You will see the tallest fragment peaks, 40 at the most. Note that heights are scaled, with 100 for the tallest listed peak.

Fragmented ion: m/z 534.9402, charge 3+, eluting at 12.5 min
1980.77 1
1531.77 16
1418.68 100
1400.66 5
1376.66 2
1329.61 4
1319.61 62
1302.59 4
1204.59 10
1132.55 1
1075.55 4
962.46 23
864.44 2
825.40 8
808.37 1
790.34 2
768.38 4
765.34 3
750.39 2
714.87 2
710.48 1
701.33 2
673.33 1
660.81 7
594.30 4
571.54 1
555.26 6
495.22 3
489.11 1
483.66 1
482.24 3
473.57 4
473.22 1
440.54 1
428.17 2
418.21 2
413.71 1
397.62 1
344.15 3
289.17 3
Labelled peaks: 418.21 -> y3, 555.26 -> y4, 768.38 -> y6, 825.40 -> y7, 962.46 -> y8, 1204.59 -> y10, 1319.61 -> y11, 440.54 -> y11+++, 1418.68 -> y12, 1531.77 -> y13, 808.37 -> y7-NH3, 473.22 -> y8-NH3++, 1302.59 -> y11-NH3, 701.33 -> y12-NH3++, 495.22 -> int. DEIH
Assignment: ALVDEIHGNVHENR
Probability: 99%
Next best: none found
Formula: C67H107N23O23; Theoretical neutral mass: 1601.7910 Da; Precursor mass error: +4.8 ppm; Cleavages seen: 9 of 13; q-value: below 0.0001; Residues whose order the peaks leave open: E5-I6, N9-V10, E12-R14

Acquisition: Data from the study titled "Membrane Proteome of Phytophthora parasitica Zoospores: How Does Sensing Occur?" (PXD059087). The biological source of the sample is Phytophthora nicotianae. Sample conditions: material: zoospore flagella membrane fraction; time: zoospore stage; medium: V8 liquid medium, then 2% water agar for 7 days, zoospores released in water; extract: membrane-enriched (Mem-PER), SDS-PAGE gel band in-gel tryptic digest. The proteins underwent trypsin digestion. Run on timsTOF Pro.